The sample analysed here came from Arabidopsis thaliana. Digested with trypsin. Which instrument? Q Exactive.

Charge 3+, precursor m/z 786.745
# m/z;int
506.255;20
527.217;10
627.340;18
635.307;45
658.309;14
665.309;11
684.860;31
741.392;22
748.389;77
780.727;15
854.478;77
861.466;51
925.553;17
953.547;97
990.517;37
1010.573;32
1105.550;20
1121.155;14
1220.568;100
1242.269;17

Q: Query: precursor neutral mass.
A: 2357.213 Da = 3 × (m/z − 1.00728).

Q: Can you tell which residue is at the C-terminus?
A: R (arginine).

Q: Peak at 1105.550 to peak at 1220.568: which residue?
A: The gap comes to 115.018. The residue that fits is aspartate (D), residue mass 115.027.

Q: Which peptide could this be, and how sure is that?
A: DGGIRELLVGKDDELLETETR, 99%

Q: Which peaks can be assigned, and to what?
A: 506.255 -> y4, 627.340 -> b12 2+, 635.307 -> y5, 684.860 -> b13 2+, 741.392 -> b7, 748.389 -> y6, 780.727 -> p-H2O 3+, 854.478 -> b8, 861.466 -> y7, 925.553 -> a9, 953.547 -> b9, 990.517 -> y8, 1010.573 -> b10, 1105.550 -> y9, 1220.568 -> y10

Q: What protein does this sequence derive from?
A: Uncharacterized protein At2g37660, chloroplastic (At2g37660, O80934), residues 253 to 273 (not unique: other genes encoding it, 3).

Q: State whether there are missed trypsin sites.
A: missed=2; after R5 and K11.